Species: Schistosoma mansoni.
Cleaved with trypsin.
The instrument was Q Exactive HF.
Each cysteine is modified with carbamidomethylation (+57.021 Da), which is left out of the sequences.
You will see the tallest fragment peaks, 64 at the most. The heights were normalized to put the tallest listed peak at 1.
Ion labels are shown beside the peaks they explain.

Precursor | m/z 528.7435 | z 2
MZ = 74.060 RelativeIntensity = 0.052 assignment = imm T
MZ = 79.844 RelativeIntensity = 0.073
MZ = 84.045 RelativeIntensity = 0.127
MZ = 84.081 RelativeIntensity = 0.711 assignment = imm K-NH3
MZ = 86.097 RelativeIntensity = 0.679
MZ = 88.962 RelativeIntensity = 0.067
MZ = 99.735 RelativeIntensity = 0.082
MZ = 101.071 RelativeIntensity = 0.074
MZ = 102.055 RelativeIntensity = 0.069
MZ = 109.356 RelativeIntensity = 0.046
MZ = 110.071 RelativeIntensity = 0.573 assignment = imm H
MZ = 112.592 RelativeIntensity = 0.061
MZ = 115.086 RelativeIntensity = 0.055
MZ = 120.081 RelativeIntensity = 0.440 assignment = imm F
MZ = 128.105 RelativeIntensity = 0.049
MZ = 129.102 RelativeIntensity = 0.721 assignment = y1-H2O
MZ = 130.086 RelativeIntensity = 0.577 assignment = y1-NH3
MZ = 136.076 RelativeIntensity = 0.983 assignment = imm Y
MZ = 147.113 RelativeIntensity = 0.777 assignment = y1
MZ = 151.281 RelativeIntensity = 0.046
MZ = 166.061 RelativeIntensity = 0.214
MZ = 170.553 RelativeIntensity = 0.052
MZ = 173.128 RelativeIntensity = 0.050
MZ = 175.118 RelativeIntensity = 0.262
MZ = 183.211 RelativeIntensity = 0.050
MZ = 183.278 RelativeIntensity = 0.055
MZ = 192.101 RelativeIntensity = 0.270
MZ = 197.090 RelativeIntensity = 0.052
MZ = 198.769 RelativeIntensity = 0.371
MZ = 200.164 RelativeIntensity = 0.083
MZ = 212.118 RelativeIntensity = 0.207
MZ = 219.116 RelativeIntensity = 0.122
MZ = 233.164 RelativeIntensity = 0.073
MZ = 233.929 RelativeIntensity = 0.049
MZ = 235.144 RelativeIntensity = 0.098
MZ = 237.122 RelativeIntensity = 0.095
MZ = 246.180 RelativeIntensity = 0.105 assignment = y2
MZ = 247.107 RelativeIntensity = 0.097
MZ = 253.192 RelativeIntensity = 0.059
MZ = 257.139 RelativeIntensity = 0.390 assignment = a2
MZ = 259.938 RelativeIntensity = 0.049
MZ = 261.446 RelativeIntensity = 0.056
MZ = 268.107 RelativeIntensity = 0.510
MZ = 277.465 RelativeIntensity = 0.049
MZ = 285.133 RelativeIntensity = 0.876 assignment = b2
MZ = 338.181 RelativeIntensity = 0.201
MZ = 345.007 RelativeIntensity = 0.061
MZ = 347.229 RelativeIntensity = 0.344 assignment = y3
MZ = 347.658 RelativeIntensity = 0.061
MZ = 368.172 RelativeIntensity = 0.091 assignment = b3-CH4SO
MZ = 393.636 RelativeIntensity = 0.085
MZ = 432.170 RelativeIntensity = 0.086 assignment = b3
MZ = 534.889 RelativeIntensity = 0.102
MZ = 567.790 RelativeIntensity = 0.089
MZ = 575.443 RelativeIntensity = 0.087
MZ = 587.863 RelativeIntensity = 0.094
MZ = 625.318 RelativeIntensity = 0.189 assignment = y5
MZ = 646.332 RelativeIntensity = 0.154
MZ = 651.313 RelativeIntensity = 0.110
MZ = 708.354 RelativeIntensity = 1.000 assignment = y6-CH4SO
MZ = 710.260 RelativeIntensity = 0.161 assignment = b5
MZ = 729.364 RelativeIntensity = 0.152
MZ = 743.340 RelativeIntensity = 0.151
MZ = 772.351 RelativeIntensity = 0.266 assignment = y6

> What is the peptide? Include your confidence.
FHM[+15.9949]YDTVK [0.99]